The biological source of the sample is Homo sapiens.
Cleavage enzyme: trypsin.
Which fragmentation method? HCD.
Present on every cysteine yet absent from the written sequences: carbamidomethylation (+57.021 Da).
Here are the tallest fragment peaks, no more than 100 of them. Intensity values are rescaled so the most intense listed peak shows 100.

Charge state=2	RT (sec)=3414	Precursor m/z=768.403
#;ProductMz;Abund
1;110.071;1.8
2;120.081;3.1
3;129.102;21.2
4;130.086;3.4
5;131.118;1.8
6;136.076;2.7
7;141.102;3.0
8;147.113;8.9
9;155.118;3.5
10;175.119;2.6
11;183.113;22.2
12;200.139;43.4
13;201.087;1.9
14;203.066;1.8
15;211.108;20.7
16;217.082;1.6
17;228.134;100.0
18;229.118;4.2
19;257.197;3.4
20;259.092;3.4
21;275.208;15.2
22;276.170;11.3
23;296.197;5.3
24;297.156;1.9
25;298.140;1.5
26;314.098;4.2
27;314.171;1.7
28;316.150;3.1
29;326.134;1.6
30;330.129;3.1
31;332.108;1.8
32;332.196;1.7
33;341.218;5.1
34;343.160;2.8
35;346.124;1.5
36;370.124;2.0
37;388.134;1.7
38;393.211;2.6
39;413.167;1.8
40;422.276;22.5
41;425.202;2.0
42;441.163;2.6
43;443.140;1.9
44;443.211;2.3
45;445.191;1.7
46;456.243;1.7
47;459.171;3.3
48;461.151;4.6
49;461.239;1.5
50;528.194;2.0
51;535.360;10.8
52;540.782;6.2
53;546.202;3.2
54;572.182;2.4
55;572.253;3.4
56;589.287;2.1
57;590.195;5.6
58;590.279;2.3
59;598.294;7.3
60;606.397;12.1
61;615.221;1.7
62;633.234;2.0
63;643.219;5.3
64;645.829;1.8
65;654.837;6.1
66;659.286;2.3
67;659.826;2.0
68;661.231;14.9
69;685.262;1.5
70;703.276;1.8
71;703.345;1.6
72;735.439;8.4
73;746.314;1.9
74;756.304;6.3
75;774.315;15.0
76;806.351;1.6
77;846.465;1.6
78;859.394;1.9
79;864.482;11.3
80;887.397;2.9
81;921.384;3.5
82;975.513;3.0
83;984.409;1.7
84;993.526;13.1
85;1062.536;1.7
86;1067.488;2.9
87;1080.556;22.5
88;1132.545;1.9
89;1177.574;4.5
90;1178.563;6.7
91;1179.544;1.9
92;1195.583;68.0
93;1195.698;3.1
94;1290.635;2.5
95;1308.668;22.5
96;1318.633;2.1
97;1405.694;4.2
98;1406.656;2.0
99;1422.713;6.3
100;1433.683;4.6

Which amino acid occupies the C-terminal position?
K, lysine.

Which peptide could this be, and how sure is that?
* INLN(deam)SEEEALFKK - near certain, 99%

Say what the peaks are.
147.113 y(1), 275.208 y(2), 422.276 y(3), 535.360 y(4), 606.397 y(5), 735.439 y(6), 864.482 y(7), 993.526 y(8), 1080.556 y(9), 540.782 y(9)++, 1195.583 y(10), 598.294 y(10)++, 1308.668 y(11), 654.837 y(11)++, 1422.713 y(12), 228.134 b(2), 341.218 b(3), 456.243 b(4), 129.102 y(1)-H2O, 130.086 y(1)-NH3, 257.197 y(2)-H2O, 846.465 y(7)-H2O, 975.513 y(8)-H2O, 1177.574 y(10)-H2O, 1178.563 y(10)-NH3, 589.287 y(10)-H2O++, 645.829 y(11)-H2O++, 1405.694 y(12)-NH3, 703.345 y(12)-NH3++, 211.108 b(2)-NH3, 984.409 b(9)-NH3, 200.139 a(2), 201.087 int EA, 203.066 int N(deam)S, 217.082 int SE, 229.118 int LN(deam), 259.092 int EE, 276.170 int FK, 298.140 int LN(deam)S-H2O, 314.098 int N(deam)SE-H2O, 314.171 int EAL, 316.150 int LN(deam)S, 330.129 int EEA, 332.108 int N(deam)SE, 332.196 int ALF, 343.160 int NLN(deam), 346.124 int SEE, 370.124 int EEE-H2O, 388.134 int EEE, 443.211 int EEAL, 445.191 int LN(deam)SE, 459.171 int EEEA, 461.151 int N(deam)SEE, 461.239 int EALF, 120.081 F immonium